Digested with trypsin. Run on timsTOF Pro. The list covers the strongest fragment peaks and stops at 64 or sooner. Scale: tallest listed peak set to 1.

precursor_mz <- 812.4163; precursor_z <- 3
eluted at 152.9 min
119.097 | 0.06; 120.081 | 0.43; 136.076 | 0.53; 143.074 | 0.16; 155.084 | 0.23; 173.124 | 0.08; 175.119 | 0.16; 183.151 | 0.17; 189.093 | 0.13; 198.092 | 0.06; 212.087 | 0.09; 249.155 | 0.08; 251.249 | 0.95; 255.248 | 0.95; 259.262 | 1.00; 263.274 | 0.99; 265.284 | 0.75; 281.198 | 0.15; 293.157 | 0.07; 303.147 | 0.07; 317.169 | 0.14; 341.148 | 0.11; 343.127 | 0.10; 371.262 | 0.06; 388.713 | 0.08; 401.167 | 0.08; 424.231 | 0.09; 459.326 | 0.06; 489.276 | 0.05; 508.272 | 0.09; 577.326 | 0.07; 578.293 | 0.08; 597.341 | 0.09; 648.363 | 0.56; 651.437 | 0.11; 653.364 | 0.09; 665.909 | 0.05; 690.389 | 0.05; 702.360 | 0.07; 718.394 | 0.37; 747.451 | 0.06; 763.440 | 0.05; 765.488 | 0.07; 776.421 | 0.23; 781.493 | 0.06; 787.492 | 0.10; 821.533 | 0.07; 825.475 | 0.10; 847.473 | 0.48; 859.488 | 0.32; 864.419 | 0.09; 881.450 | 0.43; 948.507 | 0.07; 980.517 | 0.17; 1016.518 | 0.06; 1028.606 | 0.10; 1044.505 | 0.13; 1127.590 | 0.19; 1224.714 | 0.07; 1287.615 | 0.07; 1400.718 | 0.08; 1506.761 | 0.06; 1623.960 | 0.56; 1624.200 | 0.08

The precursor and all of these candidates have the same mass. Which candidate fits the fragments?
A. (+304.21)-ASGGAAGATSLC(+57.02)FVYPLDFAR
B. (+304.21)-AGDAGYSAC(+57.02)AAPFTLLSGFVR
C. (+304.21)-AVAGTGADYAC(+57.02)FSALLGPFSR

Final answer: A, (+304.21)-ASGGAAGATSLC(+57.02)FVYPLDFAR. How many b and y ions match? 10 for A, 1 for B and 1 for C.

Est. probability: 0.99
Identified fragments: 120.08 is F immonium, 136.08 is Y immonium, 175.12 is y1, 577.33 is b4, 648.36 is b5, 718.39 is y6, 776.42 is b7, 864.42 is y7-NH3, 881.45 is y7, 948.51 is b9, 980.52 is y8, 1127.59 is y9, 1287.62 is y10